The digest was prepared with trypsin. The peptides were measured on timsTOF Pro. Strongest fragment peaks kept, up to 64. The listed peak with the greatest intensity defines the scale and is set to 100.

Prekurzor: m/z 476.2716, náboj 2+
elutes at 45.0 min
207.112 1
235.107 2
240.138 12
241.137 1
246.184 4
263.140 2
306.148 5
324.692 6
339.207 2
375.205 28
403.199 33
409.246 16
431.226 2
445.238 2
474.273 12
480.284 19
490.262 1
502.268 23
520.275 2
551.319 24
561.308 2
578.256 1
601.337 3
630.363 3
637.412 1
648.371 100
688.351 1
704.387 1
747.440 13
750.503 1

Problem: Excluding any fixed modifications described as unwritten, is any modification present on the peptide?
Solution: No.

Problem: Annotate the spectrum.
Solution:
| m/z | ion |
|---|---|
| 246.18 | y2 +VK |
| 409.25 | y3 +Y |
| 480.28 | y4 +A |
| 551.32 | y5 +A |
| 648.37 | y6 +P |
| 324.69 | y6^2 |
| 747.44 | y7 +V |
| 688.35 | b7-H2O |
| 207.11 | internal-AY-CO |
| 235.11 | internal-AY |
| 263.14 | internal-YV |
| 306.15 | internal-AAY |
| 403.20 | internal-PAAY |
| 502.27 | internal-PAAYV |

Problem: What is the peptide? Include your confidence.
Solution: GFVPAAYVK
Match confidence: 0.99

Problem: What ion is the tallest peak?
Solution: That's y6 at m/z 648.371, in other words the last 6 residues (PAAYVK), charge 1+.

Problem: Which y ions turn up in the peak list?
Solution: y2, y3, y4, y5, y6 and y7.